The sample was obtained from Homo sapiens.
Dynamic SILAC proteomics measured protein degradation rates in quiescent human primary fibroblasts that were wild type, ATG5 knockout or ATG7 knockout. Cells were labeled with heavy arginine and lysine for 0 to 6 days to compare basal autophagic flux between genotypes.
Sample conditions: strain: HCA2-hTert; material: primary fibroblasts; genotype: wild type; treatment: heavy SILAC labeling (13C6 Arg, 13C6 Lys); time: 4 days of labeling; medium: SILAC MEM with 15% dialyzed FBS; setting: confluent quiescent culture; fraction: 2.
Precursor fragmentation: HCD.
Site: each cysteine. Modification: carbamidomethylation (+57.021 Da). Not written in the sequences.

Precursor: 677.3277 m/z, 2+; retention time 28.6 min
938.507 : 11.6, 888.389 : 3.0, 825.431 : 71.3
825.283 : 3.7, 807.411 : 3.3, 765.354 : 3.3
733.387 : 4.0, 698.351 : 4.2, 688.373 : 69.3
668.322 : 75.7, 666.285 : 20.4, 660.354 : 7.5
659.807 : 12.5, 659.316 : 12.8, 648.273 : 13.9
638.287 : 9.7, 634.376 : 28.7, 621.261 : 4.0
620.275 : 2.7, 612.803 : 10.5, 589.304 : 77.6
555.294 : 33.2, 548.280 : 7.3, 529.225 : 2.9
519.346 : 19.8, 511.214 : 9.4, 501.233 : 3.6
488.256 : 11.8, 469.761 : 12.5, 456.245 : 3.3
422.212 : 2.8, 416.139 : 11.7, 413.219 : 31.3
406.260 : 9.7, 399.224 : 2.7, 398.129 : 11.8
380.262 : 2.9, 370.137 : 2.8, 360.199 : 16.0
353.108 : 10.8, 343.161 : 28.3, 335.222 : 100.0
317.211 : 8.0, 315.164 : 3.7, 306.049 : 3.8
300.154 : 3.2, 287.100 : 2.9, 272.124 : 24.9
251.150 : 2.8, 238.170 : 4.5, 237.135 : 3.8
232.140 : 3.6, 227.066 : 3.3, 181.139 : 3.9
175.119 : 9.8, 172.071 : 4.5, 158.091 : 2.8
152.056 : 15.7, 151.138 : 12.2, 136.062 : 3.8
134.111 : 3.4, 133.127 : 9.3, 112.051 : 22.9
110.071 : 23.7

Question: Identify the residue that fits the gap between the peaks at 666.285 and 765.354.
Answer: The difference is 99.069, which corresponds to valine (V), residue mass 99.068.

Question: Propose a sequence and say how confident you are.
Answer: EDGNLHVTQGAGR
Assignment confidence: almost certain, 99%

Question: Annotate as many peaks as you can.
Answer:
110.071 Imm-H
158.091 y1-NH3
172.071 int. GN
175.119 y1
227.066 b2-H2O
232.140 y2
237.135 int. HV
251.150 int. LH
287.100 int. DGN
360.199 y4
398.129 b4-H2O
413.219 y8^2
416.139 b4
422.212 int. GNLH
469.761 y9^2
488.256 y5
501.233 a5
511.214 b5-H2O
529.225 b5
555.294 y11^2
589.304 y6
612.803 y12^2
638.287 a6
648.273 b6-H2O
666.285 b6
668.322 prec-H2O^2
688.373 y7
765.354 b7
825.431 y8
938.507 y9

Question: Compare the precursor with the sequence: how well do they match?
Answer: The theoretical m/z is 677.3289, which gives an error of -1.8 ppm.

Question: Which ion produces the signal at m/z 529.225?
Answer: The ion observed at m/z 529.225 is b5. It represents the first 5 residues (EDGNL), charge 1+.

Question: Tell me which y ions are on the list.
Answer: y1, y2, y4, y5, y6, y7, y8, y9, y11 and y12.

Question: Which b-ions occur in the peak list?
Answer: b4, b5, b6 and b7.